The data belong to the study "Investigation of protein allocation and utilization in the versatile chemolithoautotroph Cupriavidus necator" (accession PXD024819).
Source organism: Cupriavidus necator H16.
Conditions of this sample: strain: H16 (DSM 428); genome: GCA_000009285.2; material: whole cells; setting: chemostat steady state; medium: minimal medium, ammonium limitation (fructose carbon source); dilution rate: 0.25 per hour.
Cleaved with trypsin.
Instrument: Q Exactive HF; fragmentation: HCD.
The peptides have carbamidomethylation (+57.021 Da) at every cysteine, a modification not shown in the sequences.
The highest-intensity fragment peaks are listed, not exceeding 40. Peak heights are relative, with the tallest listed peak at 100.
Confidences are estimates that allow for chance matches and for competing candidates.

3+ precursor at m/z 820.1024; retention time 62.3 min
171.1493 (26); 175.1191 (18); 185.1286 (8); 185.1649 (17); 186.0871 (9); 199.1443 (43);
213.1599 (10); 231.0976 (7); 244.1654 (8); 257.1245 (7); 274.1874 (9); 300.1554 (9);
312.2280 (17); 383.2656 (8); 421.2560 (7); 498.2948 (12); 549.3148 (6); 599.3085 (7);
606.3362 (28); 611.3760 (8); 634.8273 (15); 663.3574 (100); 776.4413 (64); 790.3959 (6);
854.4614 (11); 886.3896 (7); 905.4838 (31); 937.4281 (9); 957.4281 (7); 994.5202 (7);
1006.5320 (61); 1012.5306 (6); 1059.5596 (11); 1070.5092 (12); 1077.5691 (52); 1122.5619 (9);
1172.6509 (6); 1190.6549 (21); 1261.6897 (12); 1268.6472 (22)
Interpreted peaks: 175.1191 y(1) +R, 274.1874 y(2) +V, 421.2560 y(3) +F, 549.3148 y(4) +Q, 606.3362 y(5) +G, 663.3574 y(6) +G, 776.4413 y(7) +L, 905.4838 y(8) +E, 1006.5320 y(9) +T, 1077.5691 y(10) +A, 1190.6549 y(11) +L, 1261.6897 y(12) +A, 199.1443 b(2) +VV, 312.2280 b(3) +I, 383.2656 b(4) +A, 498.2948 b(5) +D, 611.3760 b(6) +L, 854.4614 b(8) +NE, 1012.5306 b(10) +SA, 1268.6472 b(13) +GQA, 1059.5596 y(10)-H2O, 1172.6509 y(11)-H2O, 994.5202 b(10)-H2O, 171.1493 a(2), 185.1286 int. IA, 185.1649 int. VI-CO, 186.0871 int. GQ, 213.1599 int. VI, 231.0976 int. TE, 257.1245 int. AGQ, 300.1554 int. IAD
Top candidate: VVIADLNESAGQALATELGGQFVR (99%)
Molecular formula: C107H176N30O36 | Mass error: -0.4 ppm | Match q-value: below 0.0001 | Source protein: 3-hydroxyacyl-CoA dehydrogenase (H16_A0602, Q0KE21) | Residues: 32-55 | Organism: Cupriavidus necator | Measured neutral mass: 2457.285 Da | Residues whose order the peaks leave open: N7-E8, S9-A10, G11-Q12